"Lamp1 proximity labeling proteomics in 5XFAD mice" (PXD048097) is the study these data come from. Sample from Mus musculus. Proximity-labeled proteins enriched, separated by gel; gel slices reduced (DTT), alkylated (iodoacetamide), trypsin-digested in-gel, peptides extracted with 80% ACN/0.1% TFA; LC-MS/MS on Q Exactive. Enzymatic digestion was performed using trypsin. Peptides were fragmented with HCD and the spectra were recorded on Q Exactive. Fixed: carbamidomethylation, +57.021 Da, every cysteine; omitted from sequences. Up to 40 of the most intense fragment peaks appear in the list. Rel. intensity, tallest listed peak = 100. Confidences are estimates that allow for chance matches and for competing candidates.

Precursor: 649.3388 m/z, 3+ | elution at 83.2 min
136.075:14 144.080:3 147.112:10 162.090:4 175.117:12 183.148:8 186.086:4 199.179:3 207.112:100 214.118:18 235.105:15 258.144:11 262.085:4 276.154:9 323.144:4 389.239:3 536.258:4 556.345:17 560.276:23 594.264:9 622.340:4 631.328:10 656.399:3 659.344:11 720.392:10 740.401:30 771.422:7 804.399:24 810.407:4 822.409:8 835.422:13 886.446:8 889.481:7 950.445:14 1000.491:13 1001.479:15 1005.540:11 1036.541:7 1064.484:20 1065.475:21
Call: VNIHGGAVSLGHPIGM(ox)SGAR [good, 90%]
Modifications: oxidation on M16
Elemental formula: C82H136N28O25S
Precursor error: -0.3 ppm
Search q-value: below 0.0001
Order not fixed by the main ion series: V1-N2, H4-G11, P13-I14, G15-S17, G18-A19
Matched peaks: 175.117: y1, 594.264: y6, 804.399: y8, 810.407: y17^2, 214.118: b2, 1005.540: b11, 822.409: b17^2, 886.446: b19^2, 740.401: y8-CH4SO, 631.328: b7-H2O, 186.086: internal GGA, 258.144: internal AVS, 323.144: internal HGGA
Probable second peptide in the scan: SFNDDAM(ox)LIEK, 2+, precursor 649.80. Ions: 147.112: y1, 235.105: b2, 276.154: y2, 389.239: y3, 720.392: y6, 835.422: y7, 950.445: y8, 1064.484: y9